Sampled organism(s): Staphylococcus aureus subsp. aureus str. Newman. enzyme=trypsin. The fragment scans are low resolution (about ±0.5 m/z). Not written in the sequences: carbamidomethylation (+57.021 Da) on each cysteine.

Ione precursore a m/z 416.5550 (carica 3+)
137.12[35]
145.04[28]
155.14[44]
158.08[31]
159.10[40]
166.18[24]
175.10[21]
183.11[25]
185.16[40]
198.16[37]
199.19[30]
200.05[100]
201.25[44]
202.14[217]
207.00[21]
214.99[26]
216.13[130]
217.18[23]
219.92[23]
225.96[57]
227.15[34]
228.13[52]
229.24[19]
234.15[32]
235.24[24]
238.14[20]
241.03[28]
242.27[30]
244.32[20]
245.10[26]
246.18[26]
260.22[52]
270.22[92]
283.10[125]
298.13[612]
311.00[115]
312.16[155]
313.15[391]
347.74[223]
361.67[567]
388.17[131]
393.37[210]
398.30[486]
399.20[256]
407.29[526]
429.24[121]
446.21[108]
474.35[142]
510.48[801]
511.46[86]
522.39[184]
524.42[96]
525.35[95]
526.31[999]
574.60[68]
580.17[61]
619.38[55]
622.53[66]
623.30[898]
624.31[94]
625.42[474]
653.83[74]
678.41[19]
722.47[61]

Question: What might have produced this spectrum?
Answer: AHWDIVEELK[Label:13C(6)15N(2)]
Reliability: confident

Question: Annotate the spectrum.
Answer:
ion	m/z
y1	155.14
immonium W	159.10
b5^2	312.16
y5^2	313.15
b6^2	361.67
b4	510.48
b4 isotope	511.46
y4	526.31
b5	623.30
b5 isotope	624.31
y5	625.42
b6	722.47

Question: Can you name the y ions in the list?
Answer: y1, y4 and y5.

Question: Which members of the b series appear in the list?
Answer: b4, b5 and b6.

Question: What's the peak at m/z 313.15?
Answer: m/z 313.15 corresponds to y5^2, i.e. the last 5 residues (VEELK), charge 2+.